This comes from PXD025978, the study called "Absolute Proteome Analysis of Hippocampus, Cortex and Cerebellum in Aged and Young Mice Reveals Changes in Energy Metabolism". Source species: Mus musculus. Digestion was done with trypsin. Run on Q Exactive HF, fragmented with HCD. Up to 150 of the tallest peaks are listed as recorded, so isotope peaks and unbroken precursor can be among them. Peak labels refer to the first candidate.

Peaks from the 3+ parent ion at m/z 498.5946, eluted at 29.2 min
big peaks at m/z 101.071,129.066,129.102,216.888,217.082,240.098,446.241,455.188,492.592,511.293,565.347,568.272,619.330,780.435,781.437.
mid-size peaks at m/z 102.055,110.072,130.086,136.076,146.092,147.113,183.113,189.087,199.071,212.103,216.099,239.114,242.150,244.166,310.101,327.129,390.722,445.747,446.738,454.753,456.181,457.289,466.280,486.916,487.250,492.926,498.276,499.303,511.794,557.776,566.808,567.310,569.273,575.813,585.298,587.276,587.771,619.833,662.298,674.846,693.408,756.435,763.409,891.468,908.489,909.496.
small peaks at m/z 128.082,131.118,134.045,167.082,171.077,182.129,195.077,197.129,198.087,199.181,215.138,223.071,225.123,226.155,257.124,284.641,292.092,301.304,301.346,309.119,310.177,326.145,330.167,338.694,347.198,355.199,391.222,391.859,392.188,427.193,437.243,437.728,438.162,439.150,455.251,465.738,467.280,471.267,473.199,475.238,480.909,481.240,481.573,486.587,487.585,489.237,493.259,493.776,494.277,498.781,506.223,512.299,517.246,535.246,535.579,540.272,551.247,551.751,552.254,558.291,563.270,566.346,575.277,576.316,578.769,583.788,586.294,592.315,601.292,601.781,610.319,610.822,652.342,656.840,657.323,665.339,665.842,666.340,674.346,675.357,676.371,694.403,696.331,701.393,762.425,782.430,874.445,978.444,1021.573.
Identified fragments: y1 (147.11), y2 (310.18), y3 (466.28), y4 (565.35), y5 (693.41), y6 (780.44), y6(2+) (390.72), y7 (908.49), y7(2+) (454.75), y8 (1021.57), y8(2+) (511.29), y9(2+) (575.81), y10(2+) (619.33), b2 (257.12), b4 (473.20), b11(2+) (674.35), y1-18 (129.10), y1-17 (130.09), y5-17 (676.37), y5-17(2+) (338.69), y6-18 (762.43), y6-17 (763.41), y7-17 (891.47), y7-18(2+) (445.75), y7-17(2+) (446.24), y9-18(2+) (566.81), y10-18(2+) (610.32), y10-17(2+) (610.82), y11-17(2+) (674.85), b2-18 (239.11), b2-17 (240.10), b3-18 (326.15), b3-17 (327.13), b4-18 (455.19), b5-18 (568.27), b6-18 (696.33), b11-18(2+) (665.34), a1 (101.07), p-18(3+) (492.59), internal SE-28 (189.09), internal QS-18 (198.09), internal SE-18 (199.07), internal QS (216.10), internal SE (217.08), internal LQ (242.15), internal SEL (330.17), internal SQVR (471.27), immonium E (102.06), immonium Y (136.08), y6(2+) isotope (391.22), y7-17(2+) isotope (446.74), y7(2+) isotope (455.25), y3 isotope (467.28), p-18(3+) isotope (492.93), p-18(3+) 2nd isotope (493.26), y8(2+) isotope (511.79), y8(2+) 2nd isotope (512.30), y4 isotope (566.35), y9-18(2+) isotope (567.31), b5-18 isotope (569.27), y9(2+) isotope (576.32), y10(2+) isotope (619.83), b11-18(2+) isotope (665.84), b11-18(2+) 2nd isotope (666.34), y6 isotope (781.44), y7 isotope (909.50)
Suggested sequence: QQSELQSQVRYK
Est. probability: 99%
Runners-up: none close
Elemental formula: C63H104N20O22; Mass error: -1.0 ppm; Intensity explained: 62%; Taxon: Mus musculus; Neutral mass: 1492.762 Da